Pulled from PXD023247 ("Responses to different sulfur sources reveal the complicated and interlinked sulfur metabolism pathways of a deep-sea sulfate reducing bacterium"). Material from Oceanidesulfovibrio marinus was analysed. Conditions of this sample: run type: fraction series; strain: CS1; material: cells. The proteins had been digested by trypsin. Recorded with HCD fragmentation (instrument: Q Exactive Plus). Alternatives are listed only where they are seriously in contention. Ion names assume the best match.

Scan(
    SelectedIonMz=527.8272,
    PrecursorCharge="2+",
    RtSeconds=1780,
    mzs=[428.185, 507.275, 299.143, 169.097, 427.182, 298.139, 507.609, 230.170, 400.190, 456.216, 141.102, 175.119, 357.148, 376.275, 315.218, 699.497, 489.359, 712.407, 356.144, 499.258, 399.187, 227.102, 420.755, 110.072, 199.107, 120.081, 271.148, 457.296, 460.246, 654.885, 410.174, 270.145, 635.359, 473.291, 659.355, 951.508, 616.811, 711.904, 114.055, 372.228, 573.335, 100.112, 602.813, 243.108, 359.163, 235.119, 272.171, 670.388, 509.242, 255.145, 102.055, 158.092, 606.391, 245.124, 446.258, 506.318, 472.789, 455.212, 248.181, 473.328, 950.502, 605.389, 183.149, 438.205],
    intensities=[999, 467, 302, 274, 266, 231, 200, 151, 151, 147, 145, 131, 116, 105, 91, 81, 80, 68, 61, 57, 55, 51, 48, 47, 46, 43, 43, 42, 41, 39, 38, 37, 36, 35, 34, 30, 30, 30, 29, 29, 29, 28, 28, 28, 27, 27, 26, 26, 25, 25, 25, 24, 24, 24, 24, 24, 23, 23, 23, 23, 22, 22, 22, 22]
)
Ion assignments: y(1) +K[TMT6plex] 376.275, y(2) +L 489.359, y(4) +PI 699.497, b(1) +[Acetyl]-A 114.055, whole tag 230.170
Peptide: [Acetyl]-ANQPILK[TMT6plex] [highly likely, 90%]
Chemical formula: C45[13C]4H84N11[15N]O13; Monoisotopic mass: 1053.6385 Da; Bond coverage: 4 of 6; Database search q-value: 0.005; Order taken from the database: N2-Q3, P4-I5